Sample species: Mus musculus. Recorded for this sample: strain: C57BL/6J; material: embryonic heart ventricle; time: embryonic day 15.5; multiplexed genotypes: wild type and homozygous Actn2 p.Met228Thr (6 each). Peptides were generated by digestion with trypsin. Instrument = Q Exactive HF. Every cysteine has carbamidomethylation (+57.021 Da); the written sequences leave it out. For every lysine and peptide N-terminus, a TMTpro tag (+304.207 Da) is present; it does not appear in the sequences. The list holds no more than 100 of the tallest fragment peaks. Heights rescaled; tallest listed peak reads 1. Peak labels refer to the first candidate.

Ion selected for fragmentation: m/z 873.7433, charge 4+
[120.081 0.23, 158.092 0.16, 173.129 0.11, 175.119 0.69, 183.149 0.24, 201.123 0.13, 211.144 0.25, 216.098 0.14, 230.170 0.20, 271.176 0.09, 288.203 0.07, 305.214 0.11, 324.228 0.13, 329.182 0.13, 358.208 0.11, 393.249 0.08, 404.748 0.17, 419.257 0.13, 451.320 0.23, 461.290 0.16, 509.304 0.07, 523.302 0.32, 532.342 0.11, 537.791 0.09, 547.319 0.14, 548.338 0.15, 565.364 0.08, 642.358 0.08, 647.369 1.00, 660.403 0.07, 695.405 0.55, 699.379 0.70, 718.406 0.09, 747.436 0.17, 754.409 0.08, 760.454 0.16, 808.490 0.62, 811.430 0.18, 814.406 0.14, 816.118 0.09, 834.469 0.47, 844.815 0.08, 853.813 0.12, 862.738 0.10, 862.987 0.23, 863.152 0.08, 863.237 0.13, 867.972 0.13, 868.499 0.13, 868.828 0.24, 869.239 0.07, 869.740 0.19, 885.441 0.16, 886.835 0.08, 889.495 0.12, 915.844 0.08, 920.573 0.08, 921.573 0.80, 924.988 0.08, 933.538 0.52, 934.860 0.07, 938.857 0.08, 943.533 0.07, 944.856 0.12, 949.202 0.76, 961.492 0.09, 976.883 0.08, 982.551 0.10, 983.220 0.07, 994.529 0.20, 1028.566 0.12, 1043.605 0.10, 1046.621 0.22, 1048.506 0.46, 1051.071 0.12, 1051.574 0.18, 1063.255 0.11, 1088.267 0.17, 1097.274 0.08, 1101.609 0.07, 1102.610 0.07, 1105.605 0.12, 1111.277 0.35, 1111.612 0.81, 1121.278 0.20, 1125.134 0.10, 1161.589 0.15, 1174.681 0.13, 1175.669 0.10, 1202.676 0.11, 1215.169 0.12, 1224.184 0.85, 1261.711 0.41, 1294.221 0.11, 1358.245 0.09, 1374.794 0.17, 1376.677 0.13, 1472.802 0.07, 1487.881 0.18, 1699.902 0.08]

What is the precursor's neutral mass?
3490.944 Da, found by subtracting 1.00728 from the m/z and multiplying the difference by 4.

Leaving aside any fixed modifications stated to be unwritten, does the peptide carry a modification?
Nope.

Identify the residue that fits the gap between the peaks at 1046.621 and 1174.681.
The distance between the peaks is 128.060, which fits the residue mass of glutamine (Q), 128.059.

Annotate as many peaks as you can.
647.369 [b3], 1224.184 [y22^2+], 949.202 [y25^3+], 175.119 [y1], 933.538 [y9], 834.469 [y8], 1261.711 [y12], 523.302 [b6^2+], 868.828 [y23^3+ isotope], 1046.621 [y10], 994.529 [b14-NH3^2+], 1487.881 [y14], 1051.574 [b15-NH3^2+ isotope], 811.430 [b11^2+], 1374.794 [y13], 747.436 [y7], 158.092 [y1-NH3], 760.454 [b4], 547.319 [y5], 216.098 [int(TN)], 868.499 [y23^3+], 419.257 [b1], 201.123 [int(IS)], 1174.681 [y11], 329.182 [int(TNL)], 867.972 [b12^2+], 1215.169 [b18-NH3^2+], 944.856 [b22^3+], 1051.071 [b15-NH3^2+], 889.495 [b5], 1028.566 [b6-NH3], 853.813 [b19^3+], 532.342 [b2], 305.214 [cleaved tag], 358.208 [y3-NH3], 173.129 [int(IS-CO)], 982.551 [b23^3+], 1175.669 [y21^2+], 1125.134 [y20^2+], 1043.605 [y19^2+], 271.176 [y2-NH3], 816.118 [b18^3+], 1358.245 [y24-NH3^2+], 886.835 [b20^3+], 915.844 [b21^3+], 754.409 [b10^2+], 924.988 [b13^2+], 660.403 [y6], 288.203 [y2], 869.239 [precursor-H2O^4+]

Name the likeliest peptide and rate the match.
{"NLDIERPTYTNLNRLISQIVSSITASLR": "99%"}

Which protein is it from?
Tubulin alpha-1B chain (Tuba1b, P05213), residues 216 to 243; it is shared, with other genes numbering 4.

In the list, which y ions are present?
y1, y2, y5, y6, y7, y8, y9, y10, y11, y12, y13, y14, y19, y20, y21, y22, y23 and y25.